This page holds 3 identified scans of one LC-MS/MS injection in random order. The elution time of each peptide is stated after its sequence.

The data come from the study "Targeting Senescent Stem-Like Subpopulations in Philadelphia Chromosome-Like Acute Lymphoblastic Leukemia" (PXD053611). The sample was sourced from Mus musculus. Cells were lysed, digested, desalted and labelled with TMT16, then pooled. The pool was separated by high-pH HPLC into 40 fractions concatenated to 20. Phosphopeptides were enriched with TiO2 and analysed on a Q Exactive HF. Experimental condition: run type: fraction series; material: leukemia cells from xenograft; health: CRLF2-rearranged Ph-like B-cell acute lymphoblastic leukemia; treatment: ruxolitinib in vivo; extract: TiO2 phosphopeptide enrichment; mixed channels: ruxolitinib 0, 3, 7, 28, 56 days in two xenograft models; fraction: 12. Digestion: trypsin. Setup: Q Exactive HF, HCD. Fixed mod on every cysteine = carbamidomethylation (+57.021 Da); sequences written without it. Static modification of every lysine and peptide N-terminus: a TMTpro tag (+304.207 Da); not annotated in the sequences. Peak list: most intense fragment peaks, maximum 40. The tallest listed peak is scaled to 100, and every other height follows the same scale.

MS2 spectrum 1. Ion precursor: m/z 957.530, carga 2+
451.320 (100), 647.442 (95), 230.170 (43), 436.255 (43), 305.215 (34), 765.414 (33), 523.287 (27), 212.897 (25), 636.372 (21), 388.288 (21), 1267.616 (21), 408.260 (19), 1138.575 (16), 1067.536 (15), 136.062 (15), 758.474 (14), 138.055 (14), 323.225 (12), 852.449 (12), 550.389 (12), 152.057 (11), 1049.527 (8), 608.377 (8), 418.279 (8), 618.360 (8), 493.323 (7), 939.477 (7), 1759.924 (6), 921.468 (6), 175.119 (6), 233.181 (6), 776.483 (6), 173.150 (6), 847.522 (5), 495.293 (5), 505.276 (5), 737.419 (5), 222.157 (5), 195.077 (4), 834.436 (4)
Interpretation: MSLESSQAEPVK [very strong]
Peaks accounted for:
| m/z | ion |
|---|---|
| 451.320 | y_1 |
| 647.442 | y_3 |
| 436.255 | b_1 |
| 305.215 | whole tag |
| 765.414 | b_4 |
| 523.287 | b_2 |
| 636.372 | b_3 |
| 1267.616 | b_9 |
| 408.260 | a_1 |
| 1138.575 | b_8 |
| 1067.536 | b_7 |
| 758.474 | y_4-H2O |
| 852.449 | b_5 |
| 550.389 | y_2 |
| 1049.527 | b_7-H2O |
| 608.377 | a_3 |
| 618.360 | b_3-H2O |
| 939.477 | b_6 |
| 921.468 | b_6-H2O |
| 776.483 | y_4 |
| 847.522 | y_5 |
| 495.293 | a_2 |
| 505.276 | b_2-H2O |
| 737.419 | a_4 |
| 834.436 | b_5-H2O |
Eluted at 59.1 min

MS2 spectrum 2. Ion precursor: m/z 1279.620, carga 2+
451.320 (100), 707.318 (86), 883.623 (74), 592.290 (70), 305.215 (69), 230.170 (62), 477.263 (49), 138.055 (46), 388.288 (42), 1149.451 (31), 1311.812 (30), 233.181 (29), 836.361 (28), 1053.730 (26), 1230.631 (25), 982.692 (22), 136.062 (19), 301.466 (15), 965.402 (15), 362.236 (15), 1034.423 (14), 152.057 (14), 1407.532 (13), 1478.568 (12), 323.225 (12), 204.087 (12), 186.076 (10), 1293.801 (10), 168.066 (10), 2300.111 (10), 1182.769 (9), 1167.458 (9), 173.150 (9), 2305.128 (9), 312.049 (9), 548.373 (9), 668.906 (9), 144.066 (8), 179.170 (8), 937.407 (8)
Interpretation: GDDDEES[+79.9663]DEEAVKK [very strong]
Peaks accounted for:
| m/z | ion |
|---|---|
| 451.320 | y_1 |
| 707.318 | b_4 |
| 883.623 | y_2 |
| 592.290 | b_3 |
| 305.215 | whole tag |
| 477.263 | b_2 |
| 1149.451 | b_8-H3PO4 |
| 1311.812 | y_6 |
| 836.361 | b_5 |
| 1053.730 | y_4 |
| 1230.631 | precursor-H3PO4++ |
| 982.692 | y_3 |
| 965.402 | b_6 |
| 362.236 | b_1 |
| 1034.423 | b_7-H3PO4 |
| 1407.532 | b_10-H3PO4 |
| 1478.568 | b_11-H3PO4 |
| 1293.801 | y_6-H2O |
| 1182.769 | y_5 |
| 937.407 | a_6 |
Eluted at 38.9 min

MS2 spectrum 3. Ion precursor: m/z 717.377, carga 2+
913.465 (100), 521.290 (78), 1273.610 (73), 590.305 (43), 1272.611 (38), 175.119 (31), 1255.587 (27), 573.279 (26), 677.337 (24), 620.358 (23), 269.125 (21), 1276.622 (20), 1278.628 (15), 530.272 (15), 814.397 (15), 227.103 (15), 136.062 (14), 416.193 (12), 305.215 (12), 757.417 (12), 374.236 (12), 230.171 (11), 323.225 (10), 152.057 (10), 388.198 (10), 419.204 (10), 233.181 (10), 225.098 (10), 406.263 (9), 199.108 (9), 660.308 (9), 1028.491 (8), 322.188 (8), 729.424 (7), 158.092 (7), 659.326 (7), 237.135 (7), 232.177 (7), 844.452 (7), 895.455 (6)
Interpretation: TDVHSPGNFR [very strong]
Peaks accounted for:
| m/z | ion |
|---|---|
| 913.465 | y_8 |
| 521.290 | b_2 |
| 590.305 | y_5 |
| 175.119 | y_1 |
| 573.279 | y_5-NH3 |
| 677.337 | y_6 |
| 620.358 | b_3 |
| 269.125 | internal PGN |
| 814.397 | y_7 |
| 416.193 | internal PGNF |
| 305.215 | whole tag |
| 757.417 | b_4 |
| 419.204 | y_3-NH3 |
| 225.098 | internal HS |
| 406.263 | b_1 |
| 660.308 | y_6-NH3 |
| 1028.491 | y_9 |
| 322.188 | y_2 |
| 729.424 | a_4 |
| 158.092 | y_1-NH3 |
| 659.326 | y_6-H2O |
| 237.135 | internal VH |
| 844.452 | b_5 |
| 895.455 | y_8-H2O |
Eluted at 24.6 min